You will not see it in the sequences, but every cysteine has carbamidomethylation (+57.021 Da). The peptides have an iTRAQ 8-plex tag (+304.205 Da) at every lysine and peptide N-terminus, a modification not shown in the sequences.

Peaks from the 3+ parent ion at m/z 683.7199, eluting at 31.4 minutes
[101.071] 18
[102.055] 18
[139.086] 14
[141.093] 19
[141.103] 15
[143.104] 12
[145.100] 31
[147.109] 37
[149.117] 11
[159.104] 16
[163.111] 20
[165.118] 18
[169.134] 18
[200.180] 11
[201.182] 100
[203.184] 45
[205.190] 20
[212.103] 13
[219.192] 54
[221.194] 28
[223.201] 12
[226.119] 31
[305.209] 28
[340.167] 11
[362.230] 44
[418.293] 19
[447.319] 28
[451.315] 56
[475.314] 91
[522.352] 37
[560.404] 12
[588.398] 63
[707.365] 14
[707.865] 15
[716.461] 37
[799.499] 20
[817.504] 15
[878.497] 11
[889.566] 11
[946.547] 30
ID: GLLQTEPQNNQAK - 0.99
Mods: only the fixed ones
Share of listed intensity explained: 49%
Cleavages seen: 9 of 12
Order taken from the database: P7-Q8, N9-Q11
Assigned peaks:
[101.071] 18 <imm. Q>
[102.055] 18 <imm. E>
[139.086] 14 <n/a>
[141.093] 19 <n/a>
[141.103] 15 <n/a>
[143.104] 12 <n/a>
[145.100] 31 <n/a>
[147.109] 37 <n/a>
[149.117] 11 <n/a>
[159.104] 16 <n/a>
[163.111] 20 <n/a>
[165.118] 18 <n/a>
[169.134] 18 <n/a>
[200.180] 11 <n/a>
[201.182] 100 <n/a>
[203.184] 45 <n/a>
[205.190] 20 <n/a>
[212.103] 13 <n/a>
[219.192] 54 <n/a>
[221.194] 28 <n/a>
[223.201] 12 <n/a>
[226.119] 31 <internal PQ>
[305.209] 28 <tag ion>
[340.167] 11 <n/a>
[362.230] 44 <b1>
[418.293] 19 <n/a>
[447.319] 28 <a2>
[451.315] 56 <y1>
[475.314] 91 <b2>
[522.352] 37 <y2>
[560.404] 12 <a3>
[588.398] 63 <b3>
[707.365] 14 <n/a>
[707.865] 15 <n/a>
[716.461] 37 <b4>
[799.499] 20 <b5-H2O>
[817.504] 15 <b5>
[878.497] 11 <y5>
[889.566] 11 <n/a>
[946.547] 30 <b6>

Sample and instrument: Sample species: Capra hircus. Sample details: strain: Anhui white goat; material: ovary; itraq mix: prepubertal and pubertal ovaries. Digestion of the proteins employed trypsin. Acquired on Q Exactive HF.